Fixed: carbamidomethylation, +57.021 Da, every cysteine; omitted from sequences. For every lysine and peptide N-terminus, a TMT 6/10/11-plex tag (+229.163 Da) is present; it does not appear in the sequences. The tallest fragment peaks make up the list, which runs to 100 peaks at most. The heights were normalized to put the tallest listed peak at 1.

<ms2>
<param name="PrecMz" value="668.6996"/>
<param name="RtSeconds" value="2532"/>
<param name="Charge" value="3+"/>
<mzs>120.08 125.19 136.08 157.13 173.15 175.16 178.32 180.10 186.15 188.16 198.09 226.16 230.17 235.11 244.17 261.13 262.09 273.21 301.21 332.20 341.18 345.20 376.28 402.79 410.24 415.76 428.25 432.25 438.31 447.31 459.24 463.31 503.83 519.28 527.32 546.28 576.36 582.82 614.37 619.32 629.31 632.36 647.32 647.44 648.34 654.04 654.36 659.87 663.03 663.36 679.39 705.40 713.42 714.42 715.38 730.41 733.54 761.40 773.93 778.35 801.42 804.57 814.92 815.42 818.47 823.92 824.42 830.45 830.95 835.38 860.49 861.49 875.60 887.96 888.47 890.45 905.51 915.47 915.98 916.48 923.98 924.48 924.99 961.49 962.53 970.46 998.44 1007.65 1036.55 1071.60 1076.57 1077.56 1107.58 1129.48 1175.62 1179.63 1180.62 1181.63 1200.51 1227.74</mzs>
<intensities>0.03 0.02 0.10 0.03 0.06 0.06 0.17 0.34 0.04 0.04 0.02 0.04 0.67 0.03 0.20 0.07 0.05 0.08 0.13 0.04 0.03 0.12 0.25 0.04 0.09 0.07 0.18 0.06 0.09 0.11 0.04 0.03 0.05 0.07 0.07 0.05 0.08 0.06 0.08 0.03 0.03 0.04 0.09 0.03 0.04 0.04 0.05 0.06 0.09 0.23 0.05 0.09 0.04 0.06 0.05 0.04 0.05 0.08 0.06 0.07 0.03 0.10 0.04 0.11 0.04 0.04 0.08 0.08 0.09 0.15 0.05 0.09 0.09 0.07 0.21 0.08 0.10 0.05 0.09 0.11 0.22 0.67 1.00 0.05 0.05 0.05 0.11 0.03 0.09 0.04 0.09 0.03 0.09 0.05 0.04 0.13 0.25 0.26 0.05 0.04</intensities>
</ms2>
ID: DNSTMGYMAAKK
Confidence: 99%
Alternatives: none in contention
Chemical formula: C78[13C]12H149N18[15N]3O25S2; Calculated monoisotopic mass: 2003.0789 Da; Precursor error: -0.9 ppm; Matched intensity: 25%; Cleavages seen: 11 of 11; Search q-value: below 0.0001; Source protein: Heat shock protein HSP 90-alpha (HSP90AA1, P07900); Residues: 621-632; Observed mass: 2003.077 Da
Marked peaks:
y1 +K 376.28
y2 +K 733.54
y3 +A 804.57
y3^2+ 402.79
y4 +A 875.60
y4^2+ 438.31
y5^2+ +M 503.83
y8^2+ +MGY 679.39
y11^2+ +NST 830.45
b1 +D 345.20
b2 +N 459.24
b3 +S 546.28
b4 +T 647.32
b5 +M 778.35
b6 +G 835.38
b7 +Y 998.44
b8 +M 1129.48
b9 +A 1200.51
b11^2+ +AK 814.92
b4-H2O 629.31
a4 619.32
precursor-NH3^3+ 663.03
immonium Y 136.08
tag ion 230.17
y11^2+ iso1 830.95
Another precursor seems to contribute: AMSLEEAK [z=2] - b2 432.25, y2 447.31, b3 519.28, b4 632.36, y4 705.40, b5 761.40, b6 890.45, b7 961.49, y7 1036.55

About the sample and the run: The biological source of the sample is Homo sapiens. Experimental condition: material: cultured cells. Digestion: trypsin. The measurements used Orbitrap Fusion Lumos as the mass spectrometer and HCD for fragmentation.